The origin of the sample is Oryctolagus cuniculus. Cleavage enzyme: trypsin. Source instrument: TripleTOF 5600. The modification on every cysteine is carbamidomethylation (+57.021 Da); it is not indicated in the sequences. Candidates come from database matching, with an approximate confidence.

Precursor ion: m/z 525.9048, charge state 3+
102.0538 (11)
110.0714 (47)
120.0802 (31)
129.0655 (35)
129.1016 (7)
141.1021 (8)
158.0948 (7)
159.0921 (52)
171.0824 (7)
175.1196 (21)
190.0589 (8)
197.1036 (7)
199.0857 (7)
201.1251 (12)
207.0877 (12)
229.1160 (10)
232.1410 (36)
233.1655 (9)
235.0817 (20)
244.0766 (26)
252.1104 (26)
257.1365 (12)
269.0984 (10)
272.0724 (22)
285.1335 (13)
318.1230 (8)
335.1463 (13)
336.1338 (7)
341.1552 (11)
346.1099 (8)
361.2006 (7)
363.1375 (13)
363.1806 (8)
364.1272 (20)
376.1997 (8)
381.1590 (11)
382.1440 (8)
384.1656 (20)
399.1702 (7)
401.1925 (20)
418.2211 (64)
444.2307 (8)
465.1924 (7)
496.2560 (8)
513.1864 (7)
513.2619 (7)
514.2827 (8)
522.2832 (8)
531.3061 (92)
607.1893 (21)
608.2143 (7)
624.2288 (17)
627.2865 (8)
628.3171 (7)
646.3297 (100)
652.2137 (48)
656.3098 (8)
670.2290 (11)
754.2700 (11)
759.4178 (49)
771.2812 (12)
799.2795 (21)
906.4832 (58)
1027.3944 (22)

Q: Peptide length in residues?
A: Peptide length = 12 residues.

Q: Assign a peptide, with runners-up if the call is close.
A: ECENHFIDLWGR
Confidence: 99%
Other possibilities: -

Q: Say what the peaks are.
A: 102.05 is a(1), 110.07 is imm(H), 120.08 is imm(F), 158.09 is y(1)-NH3, 159.09 is imm(W), 175.12 is y(1), 232.14 is y(2), 252.11 is int. NH, 272.07 is b(2)-H2O, 285.13 is int. HF, 401.19 is y(3)-NH3, 418.22 is y(3), 514.28 is y(4)-NH3, 531.31 is y(4), 628.32 is y(5)-H2O, 646.33 is y(5), 652.21 is b(5)-H2O, 670.23 is b(5), 759.42 is y(6), 799.28 is b(6)-H2O, 906.48 is y(7), 1027.39 is b(8)-H2O

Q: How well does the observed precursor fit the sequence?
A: The deviation from the calculated m/z of 525.9051 is -0.7 ppm.

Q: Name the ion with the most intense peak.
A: At m/z 646.3297 the ion is y(5), which denotes the last 5 residues (DLWGR), charge 1+.